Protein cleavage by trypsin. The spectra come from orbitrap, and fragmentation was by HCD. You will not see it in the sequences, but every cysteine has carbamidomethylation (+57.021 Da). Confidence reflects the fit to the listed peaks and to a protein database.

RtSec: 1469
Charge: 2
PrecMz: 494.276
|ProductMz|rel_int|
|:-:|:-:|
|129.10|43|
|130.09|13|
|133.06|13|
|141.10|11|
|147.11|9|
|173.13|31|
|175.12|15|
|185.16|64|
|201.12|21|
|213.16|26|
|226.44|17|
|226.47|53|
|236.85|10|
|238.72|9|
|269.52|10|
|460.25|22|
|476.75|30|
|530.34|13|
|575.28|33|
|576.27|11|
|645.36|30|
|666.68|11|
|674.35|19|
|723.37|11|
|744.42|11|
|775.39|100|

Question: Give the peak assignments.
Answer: y1 +R = 175.12, y4 +VAD = 460.25, y5 +D = 575.28, y6 +V = 674.35, y7 +T = 775.39, b2 +LV = 213.16, a2 = 185.16, internal-VT-CO = 173.13, internal-VT = 201.12

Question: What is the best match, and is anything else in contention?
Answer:
* LVTVDVADR (99%)

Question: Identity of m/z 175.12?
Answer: That peak, m/z 175.12, is y1: the last residue (R), charge 1+.

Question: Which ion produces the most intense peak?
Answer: The peak at m/z 775.39 is the ion y7, which here means the last 7 residues (TVDVADR), charge 1+.